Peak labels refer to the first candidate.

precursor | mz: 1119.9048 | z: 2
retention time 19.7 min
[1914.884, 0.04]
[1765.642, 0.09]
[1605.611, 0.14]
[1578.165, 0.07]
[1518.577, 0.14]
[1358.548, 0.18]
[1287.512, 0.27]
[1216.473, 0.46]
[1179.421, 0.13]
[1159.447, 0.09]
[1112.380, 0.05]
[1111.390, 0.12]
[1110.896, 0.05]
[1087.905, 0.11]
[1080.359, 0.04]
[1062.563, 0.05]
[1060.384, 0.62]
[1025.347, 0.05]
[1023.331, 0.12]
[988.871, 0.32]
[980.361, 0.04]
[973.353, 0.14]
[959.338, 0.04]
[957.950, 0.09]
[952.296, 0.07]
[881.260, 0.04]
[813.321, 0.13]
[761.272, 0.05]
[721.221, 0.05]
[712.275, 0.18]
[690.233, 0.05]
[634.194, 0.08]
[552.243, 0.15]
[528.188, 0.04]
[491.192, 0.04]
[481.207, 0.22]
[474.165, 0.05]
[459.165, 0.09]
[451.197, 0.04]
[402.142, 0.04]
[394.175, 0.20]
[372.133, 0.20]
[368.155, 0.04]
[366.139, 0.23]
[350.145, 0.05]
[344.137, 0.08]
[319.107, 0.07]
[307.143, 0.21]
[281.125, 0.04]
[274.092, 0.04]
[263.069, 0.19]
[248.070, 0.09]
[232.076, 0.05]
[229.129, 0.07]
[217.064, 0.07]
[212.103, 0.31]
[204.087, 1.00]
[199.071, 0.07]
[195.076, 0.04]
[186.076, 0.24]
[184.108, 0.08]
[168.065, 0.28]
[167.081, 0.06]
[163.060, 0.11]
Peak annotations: 307.14 is y2 | 394.18 is y3 | 481.21 is y4 | 552.24 is y5 | 712.28 is y6 | 813.32 is y7 | 973.35 is y8 | 1060.38 is y9 | 1159.45 is y10 | 1216.47 is y11 | 1287.51 is y12 | 1358.55 is y13 | 1518.58 is y14 | 1605.61 is y15 | 1765.64 is y16 | 988.87 is y18++ | 263.07 is b2 | 474.17 is b4 | 634.19 is b5 | 721.22 is b6 | 881.26 is b7 | 952.30 is b8 | 1023.33 is b9 | 1080.36 is b10 | 1179.42 is b11 | 980.36 is y18-NH3++ | 199.07 is b2-CH4SO | 959.34 is b9-CH4SO | 1087.91 is precursor-CH4SO++ | 1110.90 is precursor-H2O++ | 1111.39 is precursor-NH3++ | 184.11 is internal PN-CO | 212.10 is internal PN | 232.08 is internal C[+57.0215]A | 248.07 is internal C[+57.0215]S | 319.11 is internal SC[+57.0215]A | 372.13 is internal PNC[+57.0215] | 459.17 is internal PNC[+57.0215]S | 690.23 is internal PNC[+57.0215]SC[+57.0215]A
Shortlist:
- M[+15.9949]DPNC[+57.0215]SC[+57.0215]AAGVSC[+57.0215]TC[+57.0215]ASSC[+57.0215]K, 99%
PTMs: oxidation on M1, carbamidomethylation on C5, carbamidomethylation on C7, carbamidomethylation on C13, carbamidomethylation on C15 and carbamidomethylation on C19; Molecular formula: C81H135N27O35S6; Precursor error: +0.5 ppm; Share of listed intensity explained: 66%; Backbone bonds with an ion: 16 of 19; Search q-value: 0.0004; Neutral mass: 2237.795 Da

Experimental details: Protein cleavage by trypsin. The peptide ions were fragmented by HCD.